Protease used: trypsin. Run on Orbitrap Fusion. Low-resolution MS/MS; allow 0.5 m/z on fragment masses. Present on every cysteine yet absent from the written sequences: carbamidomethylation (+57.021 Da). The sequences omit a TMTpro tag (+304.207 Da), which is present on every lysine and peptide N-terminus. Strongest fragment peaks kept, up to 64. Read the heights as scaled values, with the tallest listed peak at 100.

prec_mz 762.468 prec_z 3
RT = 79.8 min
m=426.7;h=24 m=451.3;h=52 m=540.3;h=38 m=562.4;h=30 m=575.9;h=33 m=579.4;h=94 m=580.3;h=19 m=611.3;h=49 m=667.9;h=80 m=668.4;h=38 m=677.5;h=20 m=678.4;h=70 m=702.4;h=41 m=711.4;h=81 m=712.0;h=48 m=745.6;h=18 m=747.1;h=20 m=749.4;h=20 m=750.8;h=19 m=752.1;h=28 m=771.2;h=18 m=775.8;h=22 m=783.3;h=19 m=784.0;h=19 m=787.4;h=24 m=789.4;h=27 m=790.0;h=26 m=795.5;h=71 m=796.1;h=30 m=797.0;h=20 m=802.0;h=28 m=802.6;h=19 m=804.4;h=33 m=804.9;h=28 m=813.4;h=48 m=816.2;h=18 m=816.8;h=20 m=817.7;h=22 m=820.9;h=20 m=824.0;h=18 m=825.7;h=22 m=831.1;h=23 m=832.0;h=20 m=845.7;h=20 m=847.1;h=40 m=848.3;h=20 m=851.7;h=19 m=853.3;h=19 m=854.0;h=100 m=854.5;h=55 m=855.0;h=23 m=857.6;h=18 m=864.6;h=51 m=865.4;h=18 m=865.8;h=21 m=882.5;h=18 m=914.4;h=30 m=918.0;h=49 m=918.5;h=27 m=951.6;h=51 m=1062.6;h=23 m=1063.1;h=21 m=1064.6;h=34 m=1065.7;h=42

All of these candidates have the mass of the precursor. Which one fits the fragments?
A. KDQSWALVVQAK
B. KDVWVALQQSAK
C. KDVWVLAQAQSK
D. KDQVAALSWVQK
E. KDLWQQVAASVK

Option D: KDQVAALSWVQK.

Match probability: 99%
Fragment matches:
* 426.7 = b2++
* 451.3 = y1+
* 540.3 = b4++
* 575.9 = b5++
* 579.4 = y2+
* 580.3 = y2+ isotope
* 611.3 = b6++
* 667.9 = b7++
* 678.4 = y3+
* 711.4 = b8++
* 804.4 = b9++
* 854.0 = b10++
* 864.6 = y4+
* 865.4 = y4+ isotope
* 918.0 = b11++
* 951.6 = y5+
* 1062.6 = b4-NH3+
* 1064.6 = y6+